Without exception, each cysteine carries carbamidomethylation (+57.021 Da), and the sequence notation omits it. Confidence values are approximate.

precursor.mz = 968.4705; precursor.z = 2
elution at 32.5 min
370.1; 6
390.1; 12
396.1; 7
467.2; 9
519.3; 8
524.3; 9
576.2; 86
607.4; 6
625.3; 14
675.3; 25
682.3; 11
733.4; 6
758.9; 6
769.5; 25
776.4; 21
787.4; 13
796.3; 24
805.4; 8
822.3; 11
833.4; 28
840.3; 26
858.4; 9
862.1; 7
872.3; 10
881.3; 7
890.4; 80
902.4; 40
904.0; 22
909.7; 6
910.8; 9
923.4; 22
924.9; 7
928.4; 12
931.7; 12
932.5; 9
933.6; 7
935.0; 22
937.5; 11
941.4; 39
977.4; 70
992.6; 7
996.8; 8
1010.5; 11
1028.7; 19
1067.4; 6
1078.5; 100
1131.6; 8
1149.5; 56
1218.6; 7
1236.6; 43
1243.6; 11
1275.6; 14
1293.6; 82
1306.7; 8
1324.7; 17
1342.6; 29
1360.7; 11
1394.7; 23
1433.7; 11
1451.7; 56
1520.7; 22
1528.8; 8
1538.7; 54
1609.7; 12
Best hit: VGGLASGTGSATSGGTVGEQSR
Assignment confidence: confident
Chemical formula: C76H130N26O33; Cleavages seen: 17 of 21; Observed mass: 1934.926 Da; Stretches of unproven order: V1-G3, Q20-R22
Matched peaks: a5 (370.1); y3 (390.1); b6-H2O (467.2); y4 (519.3); b7-H2O (524.3); y5 (576.2); b8-H2O (625.3); y6 (675.3); b9-H2O (682.3); b10-H2O (769.5); y7 (776.4); b10 (787.4); y18-H2O++ (796.3); y18++ (805.4); y8 (833.4); b11-H2O (840.3); b11 (858.4); y19++ (862.1); y9-H2O (872.3); y9 (890.4); b12-H2O (941.4); y10 (977.4); y11 (1078.5); y12-H2O (1131.6); y12 (1149.5); y13-H2O (1218.6); y13 (1236.6); b16-H2O (1243.6); y14-H2O (1275.6); y14 (1293.6); b17-H2O (1342.6); b17 (1360.7); y15 (1394.7); y16-H2O (1433.7); y16 (1451.7); y17-H2O (1520.7); b19-H2O (1528.8); y17 (1538.7); y18 (1609.7)

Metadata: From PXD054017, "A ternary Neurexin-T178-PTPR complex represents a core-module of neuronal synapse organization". Organisms in this study: Mus musculus and Rattus norvegicus. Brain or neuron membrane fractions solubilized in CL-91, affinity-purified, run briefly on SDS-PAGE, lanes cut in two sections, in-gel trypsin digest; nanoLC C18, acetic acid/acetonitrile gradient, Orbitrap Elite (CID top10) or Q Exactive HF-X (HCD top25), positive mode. Recorded for this sample: material: brain membrane fraction; treatment: affinity purification with anti-NXPH3; method: Orbitrap Elite, CID top10. The proteins underwent trypsin digestion. Peptides were fragmented with CID. MS2 resolution: low (0.5 m/z tolerance).